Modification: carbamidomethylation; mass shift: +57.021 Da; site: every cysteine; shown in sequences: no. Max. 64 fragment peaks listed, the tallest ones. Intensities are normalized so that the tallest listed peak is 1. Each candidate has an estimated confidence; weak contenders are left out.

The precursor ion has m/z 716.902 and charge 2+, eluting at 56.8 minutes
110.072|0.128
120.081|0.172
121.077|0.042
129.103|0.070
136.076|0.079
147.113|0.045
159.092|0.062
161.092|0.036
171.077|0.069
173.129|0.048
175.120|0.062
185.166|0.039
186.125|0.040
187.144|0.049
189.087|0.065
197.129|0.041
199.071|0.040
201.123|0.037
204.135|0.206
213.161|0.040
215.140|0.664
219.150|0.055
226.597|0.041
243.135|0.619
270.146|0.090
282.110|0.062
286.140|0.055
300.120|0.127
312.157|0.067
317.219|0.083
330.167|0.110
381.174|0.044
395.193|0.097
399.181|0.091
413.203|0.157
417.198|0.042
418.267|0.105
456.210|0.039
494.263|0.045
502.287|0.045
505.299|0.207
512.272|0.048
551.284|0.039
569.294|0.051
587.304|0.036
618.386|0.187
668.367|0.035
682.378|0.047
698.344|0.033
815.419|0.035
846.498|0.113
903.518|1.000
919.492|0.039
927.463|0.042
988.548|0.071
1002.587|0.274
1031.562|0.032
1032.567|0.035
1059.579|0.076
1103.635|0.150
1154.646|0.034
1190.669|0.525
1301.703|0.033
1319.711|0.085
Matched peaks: y1 147.11; y2 204.14; y3 317.22; y4 418.27; y5 505.30; y6 618.39; y8 846.50; y9 903.52; y10 1002.59; y11 1103.64; y12 1190.67; y13 1319.71; b2 243.14; b3 330.17; b6 587.30; b8 815.42; y1-H2O 129.10; y2-H2O 186.13; y13-H2O 1301.70; b3-H2O 312.16; b4-H2O 413.20; b5-H2O 512.27; b6-H2O 569.29; b7-H2O 698.34; a2 215.14; int ST-CO 161.09; int ST-H2O 171.08; int TV-CO 173.13; int VL-CO 185.17; int ST 189.09; int TV 201.12; int VL 213.16; int VGE 286.14; int ESTV 417.20
Candidate sequences:
1. IESTVGEVLSTIGK, probability 99%
Modifications: none; Monoisotopic mass: 1431.7821 Da; Share of listed intensity explained: 74%; Bonds covered: 12 of 13; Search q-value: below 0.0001; Neutral mass: 1431.789 Da; Stretches of unproven order: E7-V8

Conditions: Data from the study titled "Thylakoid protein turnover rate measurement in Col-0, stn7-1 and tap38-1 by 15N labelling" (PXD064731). Organism(s): Arabidopsis thaliana. Proteolysis: trypsin. Spectra were acquired by HCD fragmentation; the instrument was Orbitrap Exploris 240.